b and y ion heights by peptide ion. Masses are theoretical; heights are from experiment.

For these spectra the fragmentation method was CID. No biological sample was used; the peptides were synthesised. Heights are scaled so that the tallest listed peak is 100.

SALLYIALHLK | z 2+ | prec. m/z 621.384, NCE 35
260.197	5% = y2,
272.160	24% = b3,
385.245	11% = b4,
397.256	15% = y3,
429.266	3% = y7++,
485.808	12% = y8++,
510.340	24% = y4,
542.350	37% = y9++,
548.308	15% = b5,
577.868	3% = y10++,
581.377	36% = y5,
661.392	7% = b6,
694.461	52% = y6,
732.429	10% = b7,
845.513	5% = b8,
857.524	100% = y7,
970.608	31% = y8,
982.572	13% = b9,
1083.693	4% = y9,
1095.656	11% = b10

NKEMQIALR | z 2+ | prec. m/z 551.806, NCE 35
175.119	4% = y1,
243.145	14% = b2,
288.203	5% = y2,
359.240	15% = y3,
372.188	20% = b3,
472.324	15% = y4,
494.784	27% = y8++,
503.228	8% = b4,
600.383	21% = y5,
631.287	2% = b5,
731.423	77% = y6,
744.371	6% = b6,
815.408	4% = b7,
860.466	100% = y7,
928.492	6% = b8

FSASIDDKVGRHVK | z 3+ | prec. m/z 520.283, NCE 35
235.108	13% = b2,
348.219	1% = y6++,
393.177	1% = b4,
412.267	7% = y7++,
469.780	14% = y8++,
482.243	6% = b9++,
506.261	7% = b5,
510.753	1% = b10++,
527.294	4% = y9++,
583.836	11% = y10++,
596.363	3% = y5,
621.288	1% = b6,
627.352	53% = y11++,
657.333	6% = b12++,
662.870	100% = y12++,
695.431	3% = y6,
706.386	90% = y13++,
736.315	3% = b7,
823.526	1% = y7

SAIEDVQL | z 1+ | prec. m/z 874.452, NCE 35
260.160	1% = y2,
272.160	1% = b3,
359.229	2% = y3,
401.203	3% = b4,
474.256	3% = y4,
516.230	14% = b5,
603.298	6% = y5,
615.298	100% = b6,
716.383	6% = y6,
743.357	59% = b7

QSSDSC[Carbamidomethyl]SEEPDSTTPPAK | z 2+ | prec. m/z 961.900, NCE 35
315.203	3% = y3,
412.255	38% = y4,
418.157	2% = b4,
505.189	1% = b5,
513.303	6% = y5,
614.351	3% = y6,
629.794	11% = y12++,
665.220	1% = b6,
701.383	14% = y7,
709.809	1% = y13++,
753.325	1% = y14++,
816.410	2% = y8,
854.354	3% = y16++,
881.294	5% = b8,
897.870	2% = y17++,
913.463	100% = y9,
1010.337	15% = b9,
1042.505	37% = y10,
1171.548	11% = y11,
1222.417	5% = b11,
1258.580	21% = y12,
1309.448	1% = b12,
1410.496	2% = b13,
1418.610	6% = y13,
1505.642	7% = y14,
1511.544	13% = b14,
1620.669	2% = y15,
1707.701	2% = y16,
1776.687	1% = b17

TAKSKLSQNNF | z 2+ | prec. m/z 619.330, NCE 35
280.129	6% = y2,
301.187	8% = b3,
388.219	10% = b4,
394.172	10% = y3,
422.748	1% = b8++,
425.725	1% = y7++,
479.769	11% = b9++,
516.314	22% = b5,
522.231	10% = y4,
533.288	100% = y9++,
536.791	57% = b10++,
568.807	9% = y10++,
609.263	14% = y5,
629.398	12% = b6,
716.430	14% = b7,
722.347	9% = y6,
844.489	18% = b8,
850.442	13% = y7,
937.474	44% = y8,
958.532	13% = b9,
1065.569	8% = y9